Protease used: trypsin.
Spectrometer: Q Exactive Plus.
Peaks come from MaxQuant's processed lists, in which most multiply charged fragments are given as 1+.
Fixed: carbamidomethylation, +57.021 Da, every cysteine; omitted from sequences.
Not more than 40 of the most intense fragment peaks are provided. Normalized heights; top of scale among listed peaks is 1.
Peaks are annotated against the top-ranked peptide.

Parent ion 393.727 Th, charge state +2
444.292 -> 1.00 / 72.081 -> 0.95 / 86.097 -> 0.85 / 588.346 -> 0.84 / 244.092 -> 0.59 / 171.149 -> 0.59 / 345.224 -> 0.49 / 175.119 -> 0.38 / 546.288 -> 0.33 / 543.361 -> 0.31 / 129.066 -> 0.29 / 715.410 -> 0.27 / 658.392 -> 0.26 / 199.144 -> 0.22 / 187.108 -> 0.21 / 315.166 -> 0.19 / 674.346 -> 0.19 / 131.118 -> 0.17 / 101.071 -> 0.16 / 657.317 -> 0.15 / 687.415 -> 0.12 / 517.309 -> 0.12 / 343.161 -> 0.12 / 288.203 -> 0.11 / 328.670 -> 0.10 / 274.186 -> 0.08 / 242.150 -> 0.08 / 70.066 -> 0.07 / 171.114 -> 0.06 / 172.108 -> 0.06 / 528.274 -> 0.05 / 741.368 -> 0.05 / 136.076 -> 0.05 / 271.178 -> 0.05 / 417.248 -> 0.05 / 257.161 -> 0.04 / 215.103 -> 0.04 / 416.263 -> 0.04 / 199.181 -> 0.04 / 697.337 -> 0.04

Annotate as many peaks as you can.
175.119	y1
274.186	y2
345.224	y3
444.292	y4
543.361	y5
658.392	y6
715.410	y7
129.066	b2
244.092	b3
343.161	b4
257.161	y2-NH3
101.071	a2
315.166	a4
171.114	internal VA
171.149	internal VV-CO
187.108	internal DV-CO
199.144	internal VV
215.103	internal DV
72.081	imm(V)

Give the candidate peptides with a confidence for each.
AGDVVAVR (high, 99%)

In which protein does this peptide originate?
Small ribosomal subunit protein uS4 (rpsD, O52759), residues 139 to 146.